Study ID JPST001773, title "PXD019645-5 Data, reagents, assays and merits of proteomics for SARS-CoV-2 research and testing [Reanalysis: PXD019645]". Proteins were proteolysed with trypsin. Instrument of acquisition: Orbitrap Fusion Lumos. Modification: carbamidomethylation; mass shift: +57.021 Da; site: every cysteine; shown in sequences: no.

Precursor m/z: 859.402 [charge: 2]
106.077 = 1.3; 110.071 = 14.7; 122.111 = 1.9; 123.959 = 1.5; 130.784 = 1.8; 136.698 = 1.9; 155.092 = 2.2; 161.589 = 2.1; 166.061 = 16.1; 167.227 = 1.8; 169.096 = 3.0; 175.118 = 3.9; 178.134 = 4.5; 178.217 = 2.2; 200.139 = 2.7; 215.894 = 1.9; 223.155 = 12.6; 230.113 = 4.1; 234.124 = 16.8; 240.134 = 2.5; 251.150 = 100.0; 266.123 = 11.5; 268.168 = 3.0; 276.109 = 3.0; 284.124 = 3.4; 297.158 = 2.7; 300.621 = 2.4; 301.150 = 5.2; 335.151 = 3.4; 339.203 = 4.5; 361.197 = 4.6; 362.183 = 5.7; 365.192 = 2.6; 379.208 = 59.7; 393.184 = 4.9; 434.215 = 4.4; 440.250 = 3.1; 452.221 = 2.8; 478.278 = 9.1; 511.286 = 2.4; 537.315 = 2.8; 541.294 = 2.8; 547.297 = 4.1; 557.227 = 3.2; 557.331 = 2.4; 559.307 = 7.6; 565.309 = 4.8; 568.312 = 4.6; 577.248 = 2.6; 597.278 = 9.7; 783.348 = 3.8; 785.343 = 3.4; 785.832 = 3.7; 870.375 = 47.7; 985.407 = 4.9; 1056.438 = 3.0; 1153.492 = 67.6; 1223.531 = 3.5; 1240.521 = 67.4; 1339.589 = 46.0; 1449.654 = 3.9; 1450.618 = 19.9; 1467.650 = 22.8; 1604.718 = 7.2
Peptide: LHQVSPADSGEYVCR (0.99)
PTMs: only the fixed ones
Elemental formula: C72H112N22O25S
Matched intensity: 81%
Bonds covered: 13 of 14
Annotated peaks: 251.150: b2, 1153.492: y10, 1240.521: y11, 379.208: b3, 870.375: y7, 1339.589: y12, 1467.650: y13, 1450.618: y13-NH3, 110.071: imm H, 223.155: a2, 266.123: int. HQ, 597.278: y4, 478.278: b4, 1604.718: y14, 362.183: b3-NH3, 985.407: y8, 565.309: b5, 361.197: b3-H2O, 434.215: y3, 547.297: b5-H2O, 175.118: y1, 1449.654: y13-H2O, 783.348: y6, 284.124: int. PAD, 335.151: y2, 169.096: int. PA, 1056.438: y9, 452.221: int. HQVS, 537.315: a5, 365.192: int. HQV, 577.248: y10^2